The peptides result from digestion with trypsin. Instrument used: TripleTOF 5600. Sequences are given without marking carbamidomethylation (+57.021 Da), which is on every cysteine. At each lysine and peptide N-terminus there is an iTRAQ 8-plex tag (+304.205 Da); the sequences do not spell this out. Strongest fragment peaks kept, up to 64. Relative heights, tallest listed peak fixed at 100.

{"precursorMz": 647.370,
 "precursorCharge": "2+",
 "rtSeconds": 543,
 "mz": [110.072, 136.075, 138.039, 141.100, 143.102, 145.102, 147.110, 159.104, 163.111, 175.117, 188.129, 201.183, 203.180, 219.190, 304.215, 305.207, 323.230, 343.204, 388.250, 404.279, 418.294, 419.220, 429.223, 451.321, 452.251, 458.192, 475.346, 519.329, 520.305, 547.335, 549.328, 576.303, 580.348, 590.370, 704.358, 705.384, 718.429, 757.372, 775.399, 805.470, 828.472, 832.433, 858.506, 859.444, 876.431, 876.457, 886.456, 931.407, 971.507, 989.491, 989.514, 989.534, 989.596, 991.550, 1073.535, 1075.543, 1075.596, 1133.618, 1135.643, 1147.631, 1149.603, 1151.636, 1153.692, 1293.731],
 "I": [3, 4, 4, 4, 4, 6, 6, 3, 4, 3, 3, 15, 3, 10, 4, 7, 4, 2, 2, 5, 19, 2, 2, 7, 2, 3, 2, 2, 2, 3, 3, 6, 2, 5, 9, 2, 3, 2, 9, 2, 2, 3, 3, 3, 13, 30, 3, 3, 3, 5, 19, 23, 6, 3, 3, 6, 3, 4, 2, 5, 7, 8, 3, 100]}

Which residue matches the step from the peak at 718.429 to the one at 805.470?
The spacing of 87.041 matches serine (S), whose residue mass is 87.032.

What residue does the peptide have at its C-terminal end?
That is arginine (R).

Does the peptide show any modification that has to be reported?
No modification to report.

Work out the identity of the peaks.
175.12 y(1) +R, 576.30 y(6), 704.36 y(8) +GA, 775.40 y(9) +A, 876.46 y(10) +T, 418.29 b(1) +I, 590.37 b(3) +TA, 718.43 b(5) +GA, 805.47 b(6) +S, 859.44 y(10)-17, 858.51 b(7)-18, 1293.73 parent, 305.21 cleaved tag

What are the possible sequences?
ITAGASAVSGR
Estimated confidence: firm, 99%

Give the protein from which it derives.
RRM domain-containing protein (Ahy_Scaffold1g107411, A0A444WVS5), residues 159 to 169.

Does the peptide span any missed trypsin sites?
There are none.

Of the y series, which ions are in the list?
y1, y6, y8, y9 and y10.